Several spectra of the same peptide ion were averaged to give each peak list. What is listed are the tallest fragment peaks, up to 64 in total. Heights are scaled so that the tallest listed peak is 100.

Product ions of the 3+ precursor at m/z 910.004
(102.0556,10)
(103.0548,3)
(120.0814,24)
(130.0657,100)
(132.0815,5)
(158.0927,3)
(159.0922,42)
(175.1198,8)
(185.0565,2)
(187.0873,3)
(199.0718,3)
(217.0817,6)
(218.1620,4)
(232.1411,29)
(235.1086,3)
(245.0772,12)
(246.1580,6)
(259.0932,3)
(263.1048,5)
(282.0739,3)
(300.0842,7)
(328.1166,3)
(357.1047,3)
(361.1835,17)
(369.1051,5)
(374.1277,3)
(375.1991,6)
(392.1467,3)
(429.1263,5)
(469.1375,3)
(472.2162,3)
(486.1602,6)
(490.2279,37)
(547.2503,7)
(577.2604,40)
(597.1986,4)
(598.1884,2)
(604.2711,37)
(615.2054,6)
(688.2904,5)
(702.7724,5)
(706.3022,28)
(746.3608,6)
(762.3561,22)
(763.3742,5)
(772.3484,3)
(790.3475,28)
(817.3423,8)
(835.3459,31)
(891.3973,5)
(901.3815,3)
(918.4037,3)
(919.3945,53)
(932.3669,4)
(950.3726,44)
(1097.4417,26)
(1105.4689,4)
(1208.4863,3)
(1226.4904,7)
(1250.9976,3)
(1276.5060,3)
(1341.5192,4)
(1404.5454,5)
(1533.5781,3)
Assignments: 175.1198 -> y1 +R, 232.1411 -> y2 +G, 361.1835 -> y3 +E, 577.2604 -> y5 +SE, 706.3022 -> y6 +E, 835.3459 -> y7 +E, 950.3726 -> y8 +D, 1097.4417 -> y9 +F, 1226.4904 -> y10 +E, 1341.5192 -> y11 +D, 246.1580 -> b1 +[iTRAQ4plex]-T, 375.1991 -> b2 +E, 490.2279 -> b3 +D, 547.2503 -> b4 +G, 604.2711 -> b5 +G, 790.3475 -> b6 +W, 919.3945 -> b7 +E, 1105.4689 -> b8 +W, 158.0927 -> y1-17, 688.2904 -> y6-18, 817.3423 -> y7-18, 932.3669 -> y8-18, 472.2162 -> b3-18, 901.3815 -> b7-18, 1404.5454 -> b11-98, 218.1620 -> a1, 762.3561 -> a6, 891.3973 -> a7, 199.0718 -> int. ES-18, 217.0817 -> int. ES, 235.1086 -> int. FD-28, 245.0772 -> int. ED, 259.0932 -> int. EE, 263.1048 -> int. FD, 392.1467 -> int. DEF, 102.0556 -> E immonium, 120.0814 -> F immonium, 159.0922 -> W immonium
Suggested sequence: [iTRAQ4plex]-TEDGGWEWS[Phospho]DDEFDEESEEGR
Assignment confidence: 99%
Competing matches: none in contention
PTMs: an iTRAQ 4-plex tag on the N-terminus and phosphorylation on S9 | Explained intensity: 75% | Cleavages seen: 18 of 20 | From protein: Serine/threonine-protein kinase OSR1 (Oxsr1, Q6P9R2) | Species: Mus musculus | Residues the ladder does not order: S9-D10, S17-E18

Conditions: The sample was taken from Mus musculus. Ion dissociation was performed by HCD.